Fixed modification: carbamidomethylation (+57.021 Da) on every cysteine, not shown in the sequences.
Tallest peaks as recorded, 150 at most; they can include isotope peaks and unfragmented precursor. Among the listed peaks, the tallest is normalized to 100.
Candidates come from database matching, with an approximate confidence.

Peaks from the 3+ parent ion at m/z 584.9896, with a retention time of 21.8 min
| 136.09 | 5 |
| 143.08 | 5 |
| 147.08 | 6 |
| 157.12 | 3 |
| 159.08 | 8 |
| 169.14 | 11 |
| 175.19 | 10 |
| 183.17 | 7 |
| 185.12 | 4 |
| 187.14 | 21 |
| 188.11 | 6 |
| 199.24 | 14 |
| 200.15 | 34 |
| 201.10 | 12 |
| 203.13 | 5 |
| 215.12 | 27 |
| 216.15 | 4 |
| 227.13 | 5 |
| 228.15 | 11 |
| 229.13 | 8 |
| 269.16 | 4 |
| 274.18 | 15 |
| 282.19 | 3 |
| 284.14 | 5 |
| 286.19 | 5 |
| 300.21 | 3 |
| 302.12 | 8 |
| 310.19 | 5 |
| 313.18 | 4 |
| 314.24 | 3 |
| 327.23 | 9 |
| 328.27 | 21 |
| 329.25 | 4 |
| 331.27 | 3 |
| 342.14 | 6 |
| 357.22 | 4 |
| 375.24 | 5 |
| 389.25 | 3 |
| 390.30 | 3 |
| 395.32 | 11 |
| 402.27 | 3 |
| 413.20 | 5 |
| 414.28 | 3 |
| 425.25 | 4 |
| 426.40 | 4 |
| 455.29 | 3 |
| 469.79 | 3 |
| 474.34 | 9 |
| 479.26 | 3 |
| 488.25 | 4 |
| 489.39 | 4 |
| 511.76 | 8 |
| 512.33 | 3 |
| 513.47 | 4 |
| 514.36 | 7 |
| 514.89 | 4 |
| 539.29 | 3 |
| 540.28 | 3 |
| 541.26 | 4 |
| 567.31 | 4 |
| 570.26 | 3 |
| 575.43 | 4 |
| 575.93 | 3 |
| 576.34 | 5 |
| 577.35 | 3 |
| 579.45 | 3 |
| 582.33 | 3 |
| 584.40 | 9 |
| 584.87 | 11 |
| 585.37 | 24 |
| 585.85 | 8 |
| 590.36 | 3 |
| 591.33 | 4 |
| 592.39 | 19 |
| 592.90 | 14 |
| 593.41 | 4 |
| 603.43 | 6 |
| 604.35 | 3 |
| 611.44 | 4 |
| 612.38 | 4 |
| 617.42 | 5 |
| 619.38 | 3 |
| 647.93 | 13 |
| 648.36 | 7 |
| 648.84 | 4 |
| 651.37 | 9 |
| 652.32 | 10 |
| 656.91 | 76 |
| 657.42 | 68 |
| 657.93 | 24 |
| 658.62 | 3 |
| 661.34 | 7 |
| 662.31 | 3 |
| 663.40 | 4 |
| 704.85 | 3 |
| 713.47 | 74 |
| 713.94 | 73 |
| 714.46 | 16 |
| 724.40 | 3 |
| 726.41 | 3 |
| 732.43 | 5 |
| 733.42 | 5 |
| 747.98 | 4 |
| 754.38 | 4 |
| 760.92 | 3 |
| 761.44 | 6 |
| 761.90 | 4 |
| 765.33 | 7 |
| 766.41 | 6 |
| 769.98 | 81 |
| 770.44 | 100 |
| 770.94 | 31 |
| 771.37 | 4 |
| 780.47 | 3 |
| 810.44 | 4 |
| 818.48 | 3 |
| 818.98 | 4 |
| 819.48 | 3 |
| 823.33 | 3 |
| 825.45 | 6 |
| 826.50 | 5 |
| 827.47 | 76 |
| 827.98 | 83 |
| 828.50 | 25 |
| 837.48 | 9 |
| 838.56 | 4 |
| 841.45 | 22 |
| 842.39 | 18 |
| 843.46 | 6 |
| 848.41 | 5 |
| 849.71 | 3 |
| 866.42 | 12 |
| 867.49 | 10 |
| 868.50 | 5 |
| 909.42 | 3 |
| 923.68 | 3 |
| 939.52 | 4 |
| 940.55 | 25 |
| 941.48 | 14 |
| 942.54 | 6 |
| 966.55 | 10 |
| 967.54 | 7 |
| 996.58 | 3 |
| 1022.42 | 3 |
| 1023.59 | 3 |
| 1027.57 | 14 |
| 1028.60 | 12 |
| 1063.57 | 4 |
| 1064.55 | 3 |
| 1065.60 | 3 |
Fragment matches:
175.19,y1 +R
375.24,y3 +VT
474.34,y4 +V
603.43,y5 +E
732.43,y6 +E
1027.57,y9 +PPT
592.39,y10^2+ +R
395.32,y10^3+
656.91,y11^2+ +E
713.47,y12^2+ +I
769.98,y13^2+ +L
827.47,y14^2+ +D
215.12,b2 +VD
328.27,b3 +L
570.26,b5 +IE
726.41,b6 +R
511.76,b9^2+ +PPT
647.93,y11-H2O^2+
187.14,a2
1028.60,y9 isotope
Top candidate: VDLIERPPTEEVVTR
Confidence: 99%
Other candidates: none in contention
Formula: C76H129N21O26
Theoretical neutral mass: 1751.9418 Da
Intensity explained: 30%
Cleavages seen: 11 of 14
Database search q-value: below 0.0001
Taxon: Nitrosopumilus maritimus
Precursor neutral mass: 1751.947 Da

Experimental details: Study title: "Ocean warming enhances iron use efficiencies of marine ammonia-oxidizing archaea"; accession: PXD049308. The sample is from Nitrosopumilus maritimus SCM1. Conditions of this sample: strain: SCM1; material: whole cells; medium: trace metal clean medium with 1 mM ammonia. The peptides come from proteins digested with trypsin. Measured on Orbitrap Fusion. Expect fragment mass errors of up to 0.5 m/z.